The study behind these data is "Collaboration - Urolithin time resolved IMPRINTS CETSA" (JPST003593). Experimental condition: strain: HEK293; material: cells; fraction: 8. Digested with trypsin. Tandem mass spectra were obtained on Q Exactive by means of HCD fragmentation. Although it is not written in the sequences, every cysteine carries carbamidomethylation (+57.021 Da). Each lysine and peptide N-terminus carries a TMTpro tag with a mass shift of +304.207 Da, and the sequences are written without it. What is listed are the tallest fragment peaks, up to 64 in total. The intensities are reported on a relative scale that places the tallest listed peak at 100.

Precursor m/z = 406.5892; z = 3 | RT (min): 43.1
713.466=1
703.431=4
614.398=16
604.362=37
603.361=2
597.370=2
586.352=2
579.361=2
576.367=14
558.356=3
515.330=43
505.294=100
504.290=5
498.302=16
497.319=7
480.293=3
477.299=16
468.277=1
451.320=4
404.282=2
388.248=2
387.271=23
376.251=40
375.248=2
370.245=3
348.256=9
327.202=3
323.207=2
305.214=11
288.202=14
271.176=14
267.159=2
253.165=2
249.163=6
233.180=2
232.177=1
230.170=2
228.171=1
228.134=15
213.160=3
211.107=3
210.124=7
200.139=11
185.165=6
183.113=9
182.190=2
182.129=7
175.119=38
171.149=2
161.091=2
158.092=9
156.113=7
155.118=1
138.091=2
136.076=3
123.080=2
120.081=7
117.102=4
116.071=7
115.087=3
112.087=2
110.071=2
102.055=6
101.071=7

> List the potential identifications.
AEVVQVIR
Reliability: 99%

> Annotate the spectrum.
- 101.071: imm. Q
- 102.055: imm. E
- 112.087: imm. R-NH3
- 158.092: y1-NH3
- 175.119: y1
- 185.165: int. VI-CO
- 200.139: int. VQ-CO
- 213.160: int. VI
- 228.134: int. VQ
- 271.176: y2-NH3
- 288.202: y2
- 305.214: whole tag
- 327.202: int. VVQ
- 348.256: a1
- 370.245: y3-NH3
- 376.251: b1
- 387.271: y3
- 477.299: a2
- 497.319: y4-H2O
- 498.302: y4-NH3
- 505.294: b2
- 515.330: y4
- 576.367: a3
- 586.352: b3-H2O
- 597.370: y5-NH3
- 604.362: b3
- 614.398: y5
- 703.431: b4
- 713.466: y6

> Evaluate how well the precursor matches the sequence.
The mass error is -0.5 ppm, as the calculated m/z is 406.5894.

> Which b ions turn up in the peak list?
b1, b2, b3 and b4.

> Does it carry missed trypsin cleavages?
Missed cleavages: none.

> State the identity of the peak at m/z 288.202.
At m/z 288.202: y2, corresponding to the last 2 residues (IR), charge 1+.